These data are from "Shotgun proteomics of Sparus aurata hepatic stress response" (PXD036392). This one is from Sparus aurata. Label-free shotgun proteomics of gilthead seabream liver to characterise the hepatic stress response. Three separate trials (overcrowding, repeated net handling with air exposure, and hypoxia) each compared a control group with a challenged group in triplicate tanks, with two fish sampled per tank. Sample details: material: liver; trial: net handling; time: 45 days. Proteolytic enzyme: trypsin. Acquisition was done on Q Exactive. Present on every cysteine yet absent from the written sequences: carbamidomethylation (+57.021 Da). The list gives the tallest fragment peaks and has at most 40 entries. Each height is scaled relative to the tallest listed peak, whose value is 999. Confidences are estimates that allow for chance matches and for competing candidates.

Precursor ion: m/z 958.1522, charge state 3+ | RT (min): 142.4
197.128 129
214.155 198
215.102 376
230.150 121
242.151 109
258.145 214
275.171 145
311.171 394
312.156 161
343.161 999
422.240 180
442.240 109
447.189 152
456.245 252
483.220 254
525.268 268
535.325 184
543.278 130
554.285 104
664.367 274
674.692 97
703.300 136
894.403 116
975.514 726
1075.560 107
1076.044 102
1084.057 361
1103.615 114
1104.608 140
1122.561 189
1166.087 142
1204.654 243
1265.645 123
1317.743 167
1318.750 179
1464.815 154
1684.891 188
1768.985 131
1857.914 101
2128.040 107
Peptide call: DVQLSYPVNGDGYFLTKPVDELFQK - 99%
Modified residues: none
Monoisotopic mass: 2871.4331 Da
Error: +0.6 ppm
Cleavages seen: 15 of 24
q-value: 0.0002
Observed mass: 2871.435 Da
Fragment assignments: {"PV internal": 197.128, "QL-CO internal": 214.155, "b2": 215.102, "TK internal": 230.150, "QL internal": 242.151, "y2-NH3": 258.145, "y2": 275.171, "PVN internal": 311.171, "PVD internal": 312.156, "b3": 343.161, "y3": 422.240, "b4": 456.245, "PVNGD internal": 483.220, "b5-H2O": 525.268, "y4": 535.325, "b5": 543.278, "PVDEL internal": 554.285, "y5": 664.367, "y8": 975.514, "y19^2": 1084.057, "y9": 1103.615, "y10": 1204.654, "y22^2": 1265.645, "y11": 1317.743, "y11 isotope": 1318.750, "y12": 1464.815, "y14": 1684.891}